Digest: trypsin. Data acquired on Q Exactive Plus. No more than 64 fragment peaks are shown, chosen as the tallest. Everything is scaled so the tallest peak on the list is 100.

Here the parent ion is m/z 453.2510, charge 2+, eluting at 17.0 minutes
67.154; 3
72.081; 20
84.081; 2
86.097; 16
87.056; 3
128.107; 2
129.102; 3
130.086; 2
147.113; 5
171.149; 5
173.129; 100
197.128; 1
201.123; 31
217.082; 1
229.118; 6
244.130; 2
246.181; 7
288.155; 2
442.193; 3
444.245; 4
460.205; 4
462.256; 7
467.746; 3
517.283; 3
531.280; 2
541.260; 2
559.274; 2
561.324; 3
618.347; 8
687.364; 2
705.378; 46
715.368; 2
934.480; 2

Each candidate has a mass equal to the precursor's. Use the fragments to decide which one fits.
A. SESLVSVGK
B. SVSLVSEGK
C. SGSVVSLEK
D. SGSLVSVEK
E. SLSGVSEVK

Choose E, SLSGVSEVK. The counts of b and y ions that match are 2 for A, 1 for B, 1 for C, 5 for D and 10 for E.

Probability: 0.99
Fragment matches:
72.081	imm V
84.081	imm K-NH3
86.097	imm L/I
129.102	y(1)-H2O
130.086	y(1)-NH3
147.113	y(1)
173.129	a(2)
201.123	b(2)
217.082	internal-SE
229.118	internal-EV
244.130	internal-SGV
246.181	y(2)
288.155	b(3)
444.245	b(5)
462.256	y(4)
531.280	b(6)
561.324	y(5)
618.347	y(6)
687.364	y(7)-H2O
705.378	y(7)